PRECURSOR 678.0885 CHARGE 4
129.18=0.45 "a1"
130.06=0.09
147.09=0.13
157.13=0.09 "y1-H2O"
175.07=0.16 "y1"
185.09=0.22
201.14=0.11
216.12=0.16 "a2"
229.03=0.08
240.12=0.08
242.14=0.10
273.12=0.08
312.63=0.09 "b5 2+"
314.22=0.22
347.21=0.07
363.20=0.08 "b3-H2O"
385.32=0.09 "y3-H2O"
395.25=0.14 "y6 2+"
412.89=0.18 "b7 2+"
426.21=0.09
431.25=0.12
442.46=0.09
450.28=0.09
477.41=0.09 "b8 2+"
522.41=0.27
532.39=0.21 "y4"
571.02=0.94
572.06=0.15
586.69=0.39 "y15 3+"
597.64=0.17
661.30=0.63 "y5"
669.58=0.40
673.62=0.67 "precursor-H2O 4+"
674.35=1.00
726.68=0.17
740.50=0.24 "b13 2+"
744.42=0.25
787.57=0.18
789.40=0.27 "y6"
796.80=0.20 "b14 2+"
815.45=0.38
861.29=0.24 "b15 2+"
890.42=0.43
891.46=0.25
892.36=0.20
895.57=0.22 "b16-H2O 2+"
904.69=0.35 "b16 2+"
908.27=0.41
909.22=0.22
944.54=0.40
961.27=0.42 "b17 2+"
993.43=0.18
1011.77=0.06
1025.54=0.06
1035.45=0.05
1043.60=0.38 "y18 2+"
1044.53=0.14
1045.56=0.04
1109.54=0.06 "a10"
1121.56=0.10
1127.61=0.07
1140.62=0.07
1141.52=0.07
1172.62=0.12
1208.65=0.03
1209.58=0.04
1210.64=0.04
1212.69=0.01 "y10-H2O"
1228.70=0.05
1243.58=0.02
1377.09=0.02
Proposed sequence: RSHENEAEALRGEIQSLKEENNR 99%
Mods: none | Molecular formula: C109H181N39O42 | Theoretical neutral mass: 2708.3226 Da | Precursor error: +0.8 ppm | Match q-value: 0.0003 | Protein match: Unconventional myosin-Va (Myo5a, Q99104) | Protein positions: 1331-1353 | Taxon: Mus musculus | Precursor neutral mass: 2708.325 Da | Order not fixed by the main ion series: R1-N5, E6-A7, A9-E13, E20-N22

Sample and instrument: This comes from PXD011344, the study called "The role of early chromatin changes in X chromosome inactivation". Sample origin: Mus musculus. The sample: strain: TX1072 female embryonic stem cell line or derived clone; material: embryonic stem cell nuclear extract; extract: anti-FLAG immunoprecipitation, on-bead digest. Peptides were produced with trypsin as the protease. Instrument: Orbitrap Fusion, HCD. Fragment masses are of low resolution, good to about 0.5 m/z.